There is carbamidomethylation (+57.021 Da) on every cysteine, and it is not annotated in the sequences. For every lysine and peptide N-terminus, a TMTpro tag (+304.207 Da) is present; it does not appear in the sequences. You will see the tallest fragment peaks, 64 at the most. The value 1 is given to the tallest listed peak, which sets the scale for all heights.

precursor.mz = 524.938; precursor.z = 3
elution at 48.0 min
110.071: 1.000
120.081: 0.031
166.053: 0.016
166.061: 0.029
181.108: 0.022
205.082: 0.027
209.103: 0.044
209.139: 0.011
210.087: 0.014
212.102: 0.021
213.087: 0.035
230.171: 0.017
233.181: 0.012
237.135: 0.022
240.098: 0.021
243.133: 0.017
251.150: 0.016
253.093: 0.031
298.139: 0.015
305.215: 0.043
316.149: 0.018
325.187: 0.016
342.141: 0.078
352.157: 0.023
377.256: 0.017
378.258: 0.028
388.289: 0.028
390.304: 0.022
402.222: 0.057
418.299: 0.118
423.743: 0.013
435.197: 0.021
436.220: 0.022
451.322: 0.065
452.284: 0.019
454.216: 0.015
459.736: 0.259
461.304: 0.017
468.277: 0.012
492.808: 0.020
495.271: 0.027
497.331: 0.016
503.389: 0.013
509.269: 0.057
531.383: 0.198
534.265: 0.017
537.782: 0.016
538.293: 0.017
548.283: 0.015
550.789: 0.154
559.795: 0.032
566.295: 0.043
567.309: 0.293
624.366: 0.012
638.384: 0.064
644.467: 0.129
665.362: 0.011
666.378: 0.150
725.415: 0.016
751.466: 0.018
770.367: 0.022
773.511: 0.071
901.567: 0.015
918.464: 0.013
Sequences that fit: {"FDVHDVTLHAD": "99%"}
Modifications: only the fixed ones; Chemical formula: C64[13C]7H106N16[15N]2O22; Calculated mass: 1571.7905 Da; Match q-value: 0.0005; Source protein: Elongation factor 2 (EEF2, P13639); Protein's organism: Homo sapiens; Specificity: one end was not made by the enzyme; Residues the ladder does not order: A10-D11
What each peak is:
110.071  Imm-H
567.309  b2
459.736  b5++
550.789  b7-H2O++
666.378  b3
342.141  y3
638.384  a3
402.222  b4++
509.269  b6++
209.103  int. HA
305.215  whole tag
559.795  b7++
253.093  int. HD
120.081  Imm-F
205.082  y2
237.135  int. VH
770.367  y7
181.108  int. HA-CO
452.284  b1
316.149  int. DVT
251.150  int. LH
298.139  int. DVT-H2O
454.216  y8++
918.464  b5
209.139  int. VH-CO

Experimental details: The sample was sourced from Homo sapiens. Recorded for this sample: material: cells. The proteins were cleaved with trypsin. Spectra were acquired by HCD fragmentation.